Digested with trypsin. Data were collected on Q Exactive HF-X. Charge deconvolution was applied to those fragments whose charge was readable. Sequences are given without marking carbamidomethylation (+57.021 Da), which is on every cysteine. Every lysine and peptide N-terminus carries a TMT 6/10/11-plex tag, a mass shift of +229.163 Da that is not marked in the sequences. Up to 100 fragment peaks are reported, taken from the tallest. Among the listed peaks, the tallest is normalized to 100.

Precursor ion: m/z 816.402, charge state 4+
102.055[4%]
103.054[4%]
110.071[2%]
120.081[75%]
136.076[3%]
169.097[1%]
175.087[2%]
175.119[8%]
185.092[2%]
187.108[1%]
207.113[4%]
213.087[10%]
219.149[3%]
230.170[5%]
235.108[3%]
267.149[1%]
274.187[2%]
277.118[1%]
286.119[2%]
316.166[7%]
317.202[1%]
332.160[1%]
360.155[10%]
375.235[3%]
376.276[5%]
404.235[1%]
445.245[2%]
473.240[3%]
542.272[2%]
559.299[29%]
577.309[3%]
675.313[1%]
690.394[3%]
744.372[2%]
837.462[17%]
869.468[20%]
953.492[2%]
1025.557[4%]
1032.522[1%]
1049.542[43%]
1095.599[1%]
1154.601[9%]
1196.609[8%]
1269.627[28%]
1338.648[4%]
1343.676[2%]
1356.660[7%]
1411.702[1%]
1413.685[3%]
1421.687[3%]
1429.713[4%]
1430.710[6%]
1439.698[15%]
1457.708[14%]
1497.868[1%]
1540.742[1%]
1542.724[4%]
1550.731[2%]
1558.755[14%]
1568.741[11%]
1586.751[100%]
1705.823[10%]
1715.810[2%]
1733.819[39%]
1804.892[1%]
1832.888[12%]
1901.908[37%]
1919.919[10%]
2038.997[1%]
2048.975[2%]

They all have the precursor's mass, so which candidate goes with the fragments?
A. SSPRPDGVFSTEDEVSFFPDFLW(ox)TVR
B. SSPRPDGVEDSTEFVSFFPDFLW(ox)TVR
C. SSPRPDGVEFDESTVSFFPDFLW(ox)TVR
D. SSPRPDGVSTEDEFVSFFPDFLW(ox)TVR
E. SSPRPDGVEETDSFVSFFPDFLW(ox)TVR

B fits best. A count of matched b and y ions gives 17 for A, 22 for B, 18 for C, 19 for D and 19 for E.

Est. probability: 90%
Peaks accounted for:
m/z 102.055: immonium E
m/z 120.081: immonium F
m/z 169.097: int VS-H2O
m/z 175.119: y1
m/z 185.092: int SP
m/z 187.108: int VS
m/z 207.113: int SF-CO
m/z 213.087: int PD
m/z 230.170: cleaved tag
m/z 235.108: int SF
m/z 274.187: y2
m/z 277.118: int EF
m/z 316.166: int LW(ox)
m/z 317.202: b1
m/z 360.155: int FPD
m/z 375.235: y3
m/z 404.235: b2
m/z 473.240: int PDFL
m/z 559.299: y4-H2O
m/z 577.309: y4
m/z 675.313: int PDFLW(ox)
m/z 690.394: y5
m/z 837.462: y6
m/z 869.468: b6
m/z 1025.557: b8
m/z 1032.522: y8-NH3
m/z 1049.542: y8
m/z 1154.601: b9
m/z 1196.609: y9
m/z 1269.627: b10
m/z 1338.648: b11-H2O
m/z 1343.676: y10
m/z 1356.660: b11
m/z 1413.685: y11-NH3
m/z 1429.713: a12
m/z 1430.710: y11
m/z 1439.698: b12-H2O
m/z 1457.708: b12
m/z 1558.755: a13
m/z 1568.741: b13-H2O
m/z 1586.751: b13
m/z 1705.823: a14
m/z 1715.810: b14-H2O
m/z 1733.819: b14
m/z 1804.892: a15
m/z 1832.888: b15
m/z 1901.908: b16-H2O
m/z 1919.919: b16
m/z 2048.975: b17-H2O